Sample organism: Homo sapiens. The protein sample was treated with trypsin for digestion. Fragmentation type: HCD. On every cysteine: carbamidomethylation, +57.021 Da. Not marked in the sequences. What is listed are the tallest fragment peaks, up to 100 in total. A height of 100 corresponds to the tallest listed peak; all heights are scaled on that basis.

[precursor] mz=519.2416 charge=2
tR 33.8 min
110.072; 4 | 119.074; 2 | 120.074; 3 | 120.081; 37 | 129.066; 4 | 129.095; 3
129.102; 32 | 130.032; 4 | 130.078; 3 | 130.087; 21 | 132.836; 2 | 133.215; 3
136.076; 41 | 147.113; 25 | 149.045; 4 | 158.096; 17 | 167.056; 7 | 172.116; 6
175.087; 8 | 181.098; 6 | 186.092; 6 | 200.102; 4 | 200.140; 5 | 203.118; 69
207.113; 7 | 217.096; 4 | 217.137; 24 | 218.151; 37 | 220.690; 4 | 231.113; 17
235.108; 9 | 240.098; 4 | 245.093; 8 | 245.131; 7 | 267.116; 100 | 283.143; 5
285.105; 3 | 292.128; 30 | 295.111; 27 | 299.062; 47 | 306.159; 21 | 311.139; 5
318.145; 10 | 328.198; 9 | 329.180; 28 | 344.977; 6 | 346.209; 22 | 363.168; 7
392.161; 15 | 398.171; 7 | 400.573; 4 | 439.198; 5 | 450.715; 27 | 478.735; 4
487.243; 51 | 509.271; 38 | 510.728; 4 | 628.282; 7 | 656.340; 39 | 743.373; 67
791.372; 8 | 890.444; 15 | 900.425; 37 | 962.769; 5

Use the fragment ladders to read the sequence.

The precursor is at m/z 519.2416, its charge is 2+, and its neutral mass is 1036.469 Da.

y ladder from the C-terminus, baseline water + proton = 19.018:
y1 147.113: +128.095 = K
y2 218.151: +71.038 = A
y3 346.209: +128.058 = Q
y4 509.271: +163.062 = Y
y5 656.340: +147.069 = F
y6 743.373: +87.033 = S
y7 890.444: +147.071 = F
What remains between the final y ion and the whole peptide (MH+)? 147.03 = M(+15.99)

The match is the peptide M[+15.9949]FSFYQAK. Its calculated mass is 1036.469 Da.

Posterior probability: 99%
Marked peaks: 147.113 (y1+) | 218.151 (y2+) | 346.209 (y3+) | 509.271 (y4+) | 656.340 (y5+) | 743.373 (y6+) | 890.444 (y7+) | 295.111 (b2+) | 129.102 (y1-H2O+) | 130.087 (y1-NH3+) | 200.140 (y2-H2O+) | 328.198 (y3-H2O+) | 329.180 (y3-NH3+) | 231.113 (b2-CH4SO+) | 318.145 (b3-CH4SO+) | 628.282 (b5-CH4SO+) | 267.116 (a2+) | 487.243 (precursor-CH4SO++) | 510.728 (precursor-NH3++) | 200.102 (int(QA)) | 207.113 (int(FS-CO)) | 217.096 (int(FS-H2O)) | 235.108 (int(FS)) | 283.143 (int(FY-CO)) | 292.128 (int(YQ)) | 311.139 (int(FY)) | 363.168 (int(YQA)) | 398.171 (int(SFY)) | 439.198 (int(FYQ)) | 120.081 (F immonium) | 136.076 (Y immonium)